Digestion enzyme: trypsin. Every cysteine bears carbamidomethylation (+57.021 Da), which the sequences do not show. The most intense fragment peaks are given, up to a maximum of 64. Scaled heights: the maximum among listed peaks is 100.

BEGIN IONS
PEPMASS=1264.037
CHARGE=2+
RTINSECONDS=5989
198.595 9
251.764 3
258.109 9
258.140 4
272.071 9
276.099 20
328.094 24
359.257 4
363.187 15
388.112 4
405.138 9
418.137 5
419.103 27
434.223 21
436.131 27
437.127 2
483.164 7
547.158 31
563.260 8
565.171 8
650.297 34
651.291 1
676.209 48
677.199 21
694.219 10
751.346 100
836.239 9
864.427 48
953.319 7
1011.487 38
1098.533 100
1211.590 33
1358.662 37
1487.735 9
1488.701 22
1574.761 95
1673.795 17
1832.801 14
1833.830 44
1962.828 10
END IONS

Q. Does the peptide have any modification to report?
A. Yes. On the peptide: oxidation on M3.

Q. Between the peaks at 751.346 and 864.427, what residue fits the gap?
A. Difference 113.081, in line with leucine or isoleucine (L/I) (residue mass 113.084).

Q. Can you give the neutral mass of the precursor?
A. A neutral mass of 2526.059 Da follows from (m/z − 1.00728) × 2.

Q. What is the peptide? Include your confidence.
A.
1. ECM(ox)QECVSEFISFITSEASEK, 99%

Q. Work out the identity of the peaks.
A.
m/z 1098.53: y10
m/z 751.35: y7
m/z 1574.76: y14
m/z 676.21: b5-H2O
m/z 864.43: y8
m/z 1833.83: y16
m/z 1011.49: y9
m/z 1358.66: y12
m/z 650.30: y6
m/z 547.16: b4-H2O
m/z 419.10: b3-H2O
m/z 436.13: int. CM(ox)Q
m/z 434.22: y4
m/z 677.20: b5-NH3
m/z 276.10: int. M(ox)Q
m/z 1673.80: y15
m/z 363.19: y3
m/z 694.22: b5
m/z 272.07: b2-H2O
m/z 258.11: int. QE
m/z 836.24: b6-H2O
m/z 1487.74: y13
m/z 565.17: b4
m/z 563.26: y5
m/z 953.32: b7
m/z 418.14: int. QEC
m/z 258.14: y2-H2O

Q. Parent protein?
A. Transcription factor CBF/NF-Y/archaeal histone domain-containing protein (SMACR_04862, A0A8S8ZU11), residues 75 to 95.

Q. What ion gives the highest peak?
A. m/z 1098.533 = y10; the last 10 residues (SFITSEASEK), charge 1+.

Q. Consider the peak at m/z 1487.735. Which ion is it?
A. m/z 1487.735 corresponds to y13, i.e. the last 13 residues (EFISFITSEASEK), charge 1+.

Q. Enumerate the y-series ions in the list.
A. y3, y4, y5, y6, y7, y8, y9, y10, y12, y13, y14, y15 and y16.